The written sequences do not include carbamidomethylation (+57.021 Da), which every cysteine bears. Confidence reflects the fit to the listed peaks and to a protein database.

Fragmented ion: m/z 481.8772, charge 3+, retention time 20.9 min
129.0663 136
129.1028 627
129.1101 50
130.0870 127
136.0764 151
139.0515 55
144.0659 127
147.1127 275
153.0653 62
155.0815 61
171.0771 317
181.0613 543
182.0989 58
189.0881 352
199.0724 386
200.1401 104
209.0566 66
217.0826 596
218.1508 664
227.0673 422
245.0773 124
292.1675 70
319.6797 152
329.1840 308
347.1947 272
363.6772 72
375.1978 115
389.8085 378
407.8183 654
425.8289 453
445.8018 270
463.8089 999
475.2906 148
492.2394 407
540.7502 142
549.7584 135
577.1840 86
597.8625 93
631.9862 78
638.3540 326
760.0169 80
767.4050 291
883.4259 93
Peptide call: EDTDTDEYKEAK
P(correct): 0.99
Could also be: none
Monoisotopic mass: 1442.6049 Da
Explained intensity: 50%
Bonds covered: 9 of 11
From protein: Chaperone Ric-8A (RIC8A, Q9NPQ8)
Residues: 439-450
Order not fixed by the main ion series: E1-D2, T5-D6
Fragment assignments:
129.0663 136 unknown
129.1028 627 y1-18
129.1101 50 unknown
130.0870 127 y1-17
136.0764 151 Imm-Y
139.0515 55 unknown
144.0659 127 unknown
147.1127 275 y1
153.0653 62 unknown
155.0815 61 unknown
171.0771 317 unknown
181.0613 543 unknown
182.0989 58 unknown
189.0881 352 unknown
199.0724 386 unknown
200.1401 104 y2-18
209.0566 66 unknown
217.0826 596 a2
218.1508 664 y2
227.0673 422 b2-18
245.0773 124 b2
292.1675 70 int(YK)
319.6797 152 y5^2+
329.1840 308 y3-18
347.1947 272 y3
363.6772 72 unknown
375.1978 115 y6-18^2+
389.8085 378 unknown
407.8183 654 unknown
425.8289 453 unknown
445.8018 270 unknown
463.8089 999 unknown
475.2906 148 y4
492.2394 407 y8^2+
540.7502 142 y9-18^2+
549.7584 135 y9^2+
577.1840 86 unknown
597.8625 93 unknown
631.9862 78 unknown
638.3540 326 y5
760.0169 80 unknown
767.4050 291 y6
883.4259 93 unknown

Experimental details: Sample origin: Homo sapiens. The method of fragmentation was HCD.